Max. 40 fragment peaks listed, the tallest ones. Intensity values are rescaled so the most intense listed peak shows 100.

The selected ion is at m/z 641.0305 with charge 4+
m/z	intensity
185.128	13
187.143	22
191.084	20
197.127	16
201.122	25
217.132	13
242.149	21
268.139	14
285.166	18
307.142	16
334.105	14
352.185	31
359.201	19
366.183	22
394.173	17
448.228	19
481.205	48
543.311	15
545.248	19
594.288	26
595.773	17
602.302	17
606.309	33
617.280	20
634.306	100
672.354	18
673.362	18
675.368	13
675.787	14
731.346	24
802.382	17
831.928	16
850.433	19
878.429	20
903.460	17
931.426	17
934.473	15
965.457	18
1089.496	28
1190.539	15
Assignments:
y(2) 307.142
y(3) 394.173
y(4) 481.205
y(5) 594.288
y(6) 731.346
y(7) 802.382
y(8) 931.426
y(10) 1089.496
y(10)(2+) 545.248
y(11) 1190.539
y(11)(2+) 595.773
y(12)(2+) 675.787
b(2) 285.166
b(3) 448.228
b(4) 634.306
b(5)(2+) 366.183
b(6) 878.429
b(7) 965.457
b(2)-NH3 268.139
b(4)-NH3 617.280
a(4) 606.309
a(6) 850.433
IS internal 201.122
SMD internal 334.105
Match: QRYWPFSMDC[Carbamidomethyl]TGTEAHISSC[Carbamidomethyl]K (98%)
Mods: carbamidomethylation on C10 and carbamidomethylation on C20; Calculated mass: 2560.0933 Da; Precursor mass error: -0.2 ppm; Cleavages seen: 16 of 20; Protein match: Lysyl oxidase homolog 2 (LOXL2, Q9Y4K0); Protein's organism: Homo sapiens; Observed mass: 2560.093 Da; Stretches of unproven order: Q1-R2, M8-D9, G12-T13, C20-K21

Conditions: Taxon: Homo sapiens. Sample details: strain: MDA-MB-231; material: conditioned medium (secretome); method: SILAC, Q Exactive. Cleavage enzyme: trypsin. The technique used to fragment the peptides was HCD.